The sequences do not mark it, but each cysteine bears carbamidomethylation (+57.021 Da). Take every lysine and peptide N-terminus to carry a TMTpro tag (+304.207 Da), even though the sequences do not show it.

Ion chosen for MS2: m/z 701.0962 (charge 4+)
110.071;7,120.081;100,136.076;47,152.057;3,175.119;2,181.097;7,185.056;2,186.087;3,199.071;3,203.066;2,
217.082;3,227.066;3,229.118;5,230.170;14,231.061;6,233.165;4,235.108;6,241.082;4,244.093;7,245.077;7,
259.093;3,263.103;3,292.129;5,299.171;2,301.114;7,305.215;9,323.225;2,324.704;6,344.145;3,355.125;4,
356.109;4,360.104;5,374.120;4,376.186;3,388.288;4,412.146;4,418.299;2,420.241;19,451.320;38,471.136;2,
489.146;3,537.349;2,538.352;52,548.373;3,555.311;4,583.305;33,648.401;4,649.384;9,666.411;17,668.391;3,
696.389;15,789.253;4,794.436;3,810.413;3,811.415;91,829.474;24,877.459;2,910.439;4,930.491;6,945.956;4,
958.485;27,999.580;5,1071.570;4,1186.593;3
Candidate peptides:
#1 DYLDFLDDEEDQGIYQSK (confidence 99%)
PTMs: only the fixed ones; Molecular formula: C112[13C]14H187N23[15N]4O44; Monoisotopic mass: 2800.3576 Da; Precursor mass error: -0.7 ppm; Taxon: Homo sapiens; Observed mass: 2800.356 Da; Stretches of unproven order: D8-Q12, G13-I14
Annotation: 120.081 [Imm-F] | 136.076 [Imm-Y] | 186.087 [int. QG] | 203.066 [int. DD-CO] | 217.082 [int. DE-CO] | 227.066 [int. DE-H2O] | 229.118 [int. LD] | 231.061 [int. DD] | 235.108 [int. DF-CO] | 241.082 [int. EE-H2O] | 244.093 [int. DQ] | 245.077 [int. DE] | 259.093 [int. EE] | 263.103 [int. DF] | 292.129 [int. YQ] | 299.171 [int. QGI] | 301.114 [int. DQG] | 305.215 [whole tag] | 324.704 [y3-H2O++] | 344.145 [int. LDD] | 356.109 [int. DEE-H2O] | 360.104 [int. DDE] | 374.120 [int. DEE] | 376.186 [int. LDF] | 420.241 [b1] | 451.320 [y1] | 489.146 [int. DDEE] | 538.352 [y2] | 555.311 [a2] | 583.305 [b2] | 648.401 [y3-H2O] | 649.384 [y3-NH3] | 666.411 [y3] | 668.391 [a3] | 696.389 [b3] | 811.415 [b4] | 829.474 [y4] | 930.491 [a5] | 958.485 [b5] | 999.580 [y6] | 1071.570 [b6] | 1186.593 [b7]

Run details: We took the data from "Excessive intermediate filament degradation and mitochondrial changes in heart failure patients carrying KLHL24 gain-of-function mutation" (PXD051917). The sample was sourced from Homo sapiens. Proteins were cut into peptides with trypsin. The instrument was Orbitrap Exploris 480, and the fragmentation method was HCD.